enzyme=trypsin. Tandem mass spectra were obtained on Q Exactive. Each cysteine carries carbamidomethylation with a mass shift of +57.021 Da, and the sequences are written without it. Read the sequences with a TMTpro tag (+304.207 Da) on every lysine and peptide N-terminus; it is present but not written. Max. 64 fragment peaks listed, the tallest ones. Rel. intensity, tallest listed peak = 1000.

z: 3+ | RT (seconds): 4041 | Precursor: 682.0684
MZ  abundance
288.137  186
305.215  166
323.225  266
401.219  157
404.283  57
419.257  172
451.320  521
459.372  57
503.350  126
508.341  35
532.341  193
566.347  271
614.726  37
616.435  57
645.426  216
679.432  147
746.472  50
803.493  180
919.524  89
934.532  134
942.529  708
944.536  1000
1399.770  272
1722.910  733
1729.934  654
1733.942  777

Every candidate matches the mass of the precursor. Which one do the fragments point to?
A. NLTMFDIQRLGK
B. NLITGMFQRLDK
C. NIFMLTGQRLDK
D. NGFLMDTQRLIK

B, i.e. NLITGMFQRLDK. Matched b and y ions stand at 4 for A, 10 for B, 5 for C and 2 for D.

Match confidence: 0.99
Marked peaks:
- tag ion, 305.215
- b1, 419.257
- y1, 451.320
- b2, 532.341
- y2, 566.347
- b3, 645.426
- y3, 679.432
- b4, 746.472
- b5, 803.493
- b6, 934.532
- y9, 1399.770